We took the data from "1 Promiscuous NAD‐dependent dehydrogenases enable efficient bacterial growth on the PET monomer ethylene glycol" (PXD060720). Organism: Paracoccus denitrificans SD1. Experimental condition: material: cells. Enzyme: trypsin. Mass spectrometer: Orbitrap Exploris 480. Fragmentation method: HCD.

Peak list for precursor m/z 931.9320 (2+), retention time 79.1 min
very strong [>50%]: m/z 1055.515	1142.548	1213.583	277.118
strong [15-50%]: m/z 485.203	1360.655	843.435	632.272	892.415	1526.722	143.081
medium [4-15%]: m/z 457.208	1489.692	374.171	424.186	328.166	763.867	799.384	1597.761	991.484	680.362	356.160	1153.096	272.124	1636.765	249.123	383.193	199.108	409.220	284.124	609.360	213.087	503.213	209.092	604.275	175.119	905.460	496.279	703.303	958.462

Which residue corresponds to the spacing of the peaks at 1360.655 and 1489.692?
Gap 129.037: glutamate (E), residue mass 129.043.

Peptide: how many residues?
Residues: 16.

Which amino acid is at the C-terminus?
It is arginine (R).

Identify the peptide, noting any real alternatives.
1. EPFEFASPDYSALYAR, probability 0.99

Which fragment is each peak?
mz,ion
1055.515,y9
1142.548,y10
1213.583,y11
277.118,FE internal
485.203,b4-H2O
1360.655,y12
843.435,y7
632.272,b5-H2O
1489.692,y13
374.171,b3
424.186,FEF internal
356.160,b3-H2O
1636.765,y14
249.123,FE-CO internal
199.108,a2
409.220,y3
213.087,PD internal
503.213,b4
209.092,b2-H2O
175.119,y1
703.303,b6-H2O
958.462,y8
Looks chimeric with: AAETDPDAVLLVAPSDHVVPDTEAFGR (3+), giving b2 143.081, b3 272.124, y8 892.415, y9 991.484, y14 1526.722, y15 1597.761